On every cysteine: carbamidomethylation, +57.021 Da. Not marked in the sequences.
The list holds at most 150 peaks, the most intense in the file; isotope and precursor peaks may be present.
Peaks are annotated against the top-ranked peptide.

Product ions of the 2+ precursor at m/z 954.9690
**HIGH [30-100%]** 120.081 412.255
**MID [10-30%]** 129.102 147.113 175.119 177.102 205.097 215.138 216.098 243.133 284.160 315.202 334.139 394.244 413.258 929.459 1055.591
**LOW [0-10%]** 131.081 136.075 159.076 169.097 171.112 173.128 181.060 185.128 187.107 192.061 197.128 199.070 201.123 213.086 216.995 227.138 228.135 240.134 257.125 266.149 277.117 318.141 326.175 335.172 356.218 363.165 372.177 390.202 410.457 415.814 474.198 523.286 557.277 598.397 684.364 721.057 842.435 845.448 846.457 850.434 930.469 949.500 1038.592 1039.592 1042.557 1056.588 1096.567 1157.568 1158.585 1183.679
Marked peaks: [(147.113, "y1"), (315.202, "y3"), (412.255, "y4"), (684.364, "y7"), (842.435, "y9"), (929.459, "y10"), (1042.557, "y11"), (1157.568, "y12"), (159.076, "b2"), (216.098, "b3"), (363.165, "b4"), (129.102, "y1-H2O"), (201.123, "y2-NH3"), (394.244, "y4-H2O"), (523.286, "y5-NH3"), (474.198, "b5-H2O"), (131.081, "a2"), (335.172, "a4"), (169.097, "int. PA"), (177.102, "int. GF-CO"), (205.097, "int. GF"), (266.149, "int. PPA"), (277.117, "int. FE"), (334.139, "int. GFE"), (390.202, "int. FEL"), (120.081, "Imm-F"), (413.258, "y4 isotope"), (930.469, "y10 isotope")]
Match: SAGFELFDISSAGSQPPAK
Assignment confidence: 99%
PTMs: none | Elemental formula: C85H129N21O29 | Monoisotopic mass: 1907.9265 Da | Error: -1.6 ppm | Matched intensity: 60% | Backbone bonds with an ion: 11 of 18 | Protein match: P-type Zn(2+) transporter (ppaA, B4EWZ9) | Protein positions: 139-157 | Order not fixed by the main ion series: S1-A2, E5-F7, S11-A12, G13-Q15, P17-A18
Probably co-isolated: ELLELEKPLPLPAYER [z=2] - y1 175.119, b2 243.133, b3 356.218, y7 845.448, y9 1055.591, y10 1183.679

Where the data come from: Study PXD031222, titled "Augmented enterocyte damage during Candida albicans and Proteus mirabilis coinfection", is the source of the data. Species in the dataset: Candida albicans and Proteus mirabilis HI4320. The sample: strain: HI4320; medium: KBM cell culture medium; treatment: none (unconditioned medium); time: 5 h. Cleaved with trypsin. MS instrument: Q Exactive HF.